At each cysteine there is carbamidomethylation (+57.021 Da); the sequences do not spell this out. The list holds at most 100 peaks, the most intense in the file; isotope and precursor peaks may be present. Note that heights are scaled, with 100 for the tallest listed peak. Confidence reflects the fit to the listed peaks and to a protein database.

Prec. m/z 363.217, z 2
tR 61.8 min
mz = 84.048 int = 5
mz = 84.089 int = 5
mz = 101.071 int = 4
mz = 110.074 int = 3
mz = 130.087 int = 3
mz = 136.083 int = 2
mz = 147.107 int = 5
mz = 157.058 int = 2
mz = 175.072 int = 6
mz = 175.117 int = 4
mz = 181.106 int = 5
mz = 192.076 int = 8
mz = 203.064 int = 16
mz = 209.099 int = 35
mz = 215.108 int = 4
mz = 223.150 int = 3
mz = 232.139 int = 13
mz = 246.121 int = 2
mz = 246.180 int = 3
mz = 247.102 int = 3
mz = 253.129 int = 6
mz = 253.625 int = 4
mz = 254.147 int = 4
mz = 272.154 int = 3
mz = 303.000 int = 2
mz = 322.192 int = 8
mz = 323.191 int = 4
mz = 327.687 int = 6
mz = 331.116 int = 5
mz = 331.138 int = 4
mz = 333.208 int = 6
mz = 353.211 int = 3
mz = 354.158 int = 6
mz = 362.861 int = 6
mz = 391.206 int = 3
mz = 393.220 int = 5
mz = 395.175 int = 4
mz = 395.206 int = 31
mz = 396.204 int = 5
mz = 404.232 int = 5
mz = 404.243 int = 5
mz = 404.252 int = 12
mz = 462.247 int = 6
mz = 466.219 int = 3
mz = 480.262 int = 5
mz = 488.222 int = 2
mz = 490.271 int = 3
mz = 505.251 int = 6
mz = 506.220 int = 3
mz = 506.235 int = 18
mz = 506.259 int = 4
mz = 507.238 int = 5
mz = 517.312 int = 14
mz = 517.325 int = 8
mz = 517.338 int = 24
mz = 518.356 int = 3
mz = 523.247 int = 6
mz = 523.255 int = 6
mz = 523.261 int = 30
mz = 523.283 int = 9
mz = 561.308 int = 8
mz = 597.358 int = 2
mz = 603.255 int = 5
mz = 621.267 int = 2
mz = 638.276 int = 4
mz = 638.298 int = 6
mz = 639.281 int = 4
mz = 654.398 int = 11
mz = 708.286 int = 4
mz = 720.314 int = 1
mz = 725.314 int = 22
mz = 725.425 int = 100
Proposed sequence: AHIASVK - good, 95%
Molecular formula: C32H56N10O9
Matched intensity: 23%
Residues the ladder does not order: V6-K7
Peak assignments: 110.07 immonium H | 130.09 y1-NH3 | 181.11 a2 | 209.10 b2 | 246.18 y2 | 322.19 b3 | 333.21 y3 | 393.22 b4 | 404.25 y4 | 462.25 b5-H2O | 480.26 b5 | 517.34 y5 | 561.31 b6-H2O | 654.40 y6

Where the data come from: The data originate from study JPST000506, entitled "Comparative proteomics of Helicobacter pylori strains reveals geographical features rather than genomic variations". Conditions of this sample: organism: Helicobacter pylori. Proteins were subjected to digestion with trypsin.